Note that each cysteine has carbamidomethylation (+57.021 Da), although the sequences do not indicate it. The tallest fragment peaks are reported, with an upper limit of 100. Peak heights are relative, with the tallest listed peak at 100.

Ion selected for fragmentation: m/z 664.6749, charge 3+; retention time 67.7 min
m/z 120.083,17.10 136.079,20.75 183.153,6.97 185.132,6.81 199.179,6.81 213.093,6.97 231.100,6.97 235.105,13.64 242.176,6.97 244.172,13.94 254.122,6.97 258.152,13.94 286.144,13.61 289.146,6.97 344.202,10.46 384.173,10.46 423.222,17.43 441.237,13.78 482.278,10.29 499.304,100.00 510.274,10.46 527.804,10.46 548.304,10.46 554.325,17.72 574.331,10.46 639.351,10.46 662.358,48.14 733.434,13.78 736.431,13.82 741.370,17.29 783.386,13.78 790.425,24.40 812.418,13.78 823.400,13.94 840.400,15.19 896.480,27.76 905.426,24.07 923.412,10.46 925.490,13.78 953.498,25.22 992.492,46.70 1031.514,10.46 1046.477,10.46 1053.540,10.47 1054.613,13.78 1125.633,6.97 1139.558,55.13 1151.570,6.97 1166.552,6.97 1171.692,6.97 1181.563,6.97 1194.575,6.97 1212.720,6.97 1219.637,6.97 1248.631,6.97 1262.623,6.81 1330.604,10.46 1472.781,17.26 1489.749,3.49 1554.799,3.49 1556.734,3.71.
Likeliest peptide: EGLPLETLFSDQYPQVR (prob. 0.99)
Molecular formula: C90H138N22O29
Error: +1.4 ppm
Matched intensity: 45%
Bond coverage: 8 of 16
Labelled peaks: {"499.304": "y4", "662.358": "y5", "790.425": "y6", "905.426": "y7", "992.492": "y8", "1139.558": "y9", "510.274": "b5", "639.351": "b6", "1330.604": "b12", "482.278": "y4-NH3", "441.237": "PLET internal", "554.325": "PLETL internal", "120.083": "imm F", "136.079": "imm Y"}

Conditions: The enzyme used for digestion was trypsin.